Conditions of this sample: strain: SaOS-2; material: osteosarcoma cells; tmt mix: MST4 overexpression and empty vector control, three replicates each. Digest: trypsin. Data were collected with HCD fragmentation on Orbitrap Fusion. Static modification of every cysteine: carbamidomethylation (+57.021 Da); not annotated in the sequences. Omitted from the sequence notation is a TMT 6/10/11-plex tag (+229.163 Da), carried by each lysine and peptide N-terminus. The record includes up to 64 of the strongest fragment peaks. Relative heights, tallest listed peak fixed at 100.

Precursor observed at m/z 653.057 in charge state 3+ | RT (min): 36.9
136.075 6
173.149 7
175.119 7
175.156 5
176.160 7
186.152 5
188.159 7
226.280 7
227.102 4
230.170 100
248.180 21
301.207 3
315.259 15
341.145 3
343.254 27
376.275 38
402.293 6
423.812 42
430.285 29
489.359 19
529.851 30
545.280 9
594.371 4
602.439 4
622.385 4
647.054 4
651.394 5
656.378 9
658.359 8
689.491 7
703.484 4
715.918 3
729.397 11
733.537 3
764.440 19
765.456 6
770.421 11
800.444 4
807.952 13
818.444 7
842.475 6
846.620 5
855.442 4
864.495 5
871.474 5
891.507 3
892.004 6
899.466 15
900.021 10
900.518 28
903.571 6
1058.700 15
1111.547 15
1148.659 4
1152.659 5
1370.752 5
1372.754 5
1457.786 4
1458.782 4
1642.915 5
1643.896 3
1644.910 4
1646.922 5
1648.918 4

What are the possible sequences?
LSPENEPDLKK
Confidence in the match: 0.99
Alternatives: none in contention

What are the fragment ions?
internal PE at 227.102; cleaved tag at 230.170; a(1) at 315.259; internal PEN at 341.145; b(1) at 343.254; y(1) at 376.275; a(2) at 402.293; y(3)^2 at 423.812; b(2) at 430.285; y(5)^2 at 529.851; y(6)^2 at 594.371; precursor-18^3 at 647.054; y(7)^2 at 651.394; b(4) at 656.378; y(8)^2 at 715.918; y(2) at 733.537; y(9)^2 at 764.440; b(5) at 770.421; y(10)^2 at 807.952; y(3) at 846.620; a(6) at 871.474; b(6) at 899.466; y(5) at 1058.700; b(8) at 1111.547

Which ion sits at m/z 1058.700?
m/z 1058.700 corresponds to y(5), i.e. the last 5 residues (PDLKK), charge 1+.

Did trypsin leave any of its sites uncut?
1 in total, after K10.